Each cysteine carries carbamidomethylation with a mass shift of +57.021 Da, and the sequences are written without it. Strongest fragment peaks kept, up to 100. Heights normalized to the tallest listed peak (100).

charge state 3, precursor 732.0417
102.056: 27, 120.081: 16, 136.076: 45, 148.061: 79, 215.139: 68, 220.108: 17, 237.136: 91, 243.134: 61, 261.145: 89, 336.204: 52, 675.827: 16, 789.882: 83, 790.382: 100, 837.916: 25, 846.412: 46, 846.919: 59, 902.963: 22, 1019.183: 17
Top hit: VHVTK[+8.0142]DM[+15.9949]TLEGDDLILEIE
P(correct): 90%
Formula: C88[13C]6H156N20[15N]2O35S | Precursor mass error: +3.0 ppm | Backbone bonds with an ion: 7 of 18 | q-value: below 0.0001 | Precursor neutral mass: 2193.103 Da | Stretches of unproven order: V1-H2, T4-D12, D13-L14
Interpreted peaks: 102.056 imm. E, 148.061 y1, 215.139 int TL, 237.136 b2, 243.134 y2-H2O, 261.145 y2, 336.204 b3, 675.827 b12²⁺, 789.882 b14²⁺, 790.382 b14²⁺ 13C, 837.916 b15-NH3²⁺, 902.963 b16²⁺

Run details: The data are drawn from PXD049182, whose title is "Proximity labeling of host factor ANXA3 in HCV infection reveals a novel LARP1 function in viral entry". Experimental condition: organism: Homo sapiens; hepatitis C virus; strain: Huh7.5; material: cell lysate streptavidin pull-down; extract: biotinylated proteins, streptavidin enrichment, in-gel trypsin digest. The peptides result from digestion with trypsin. MS instrument: Q Exactive | fragmentation: HCD.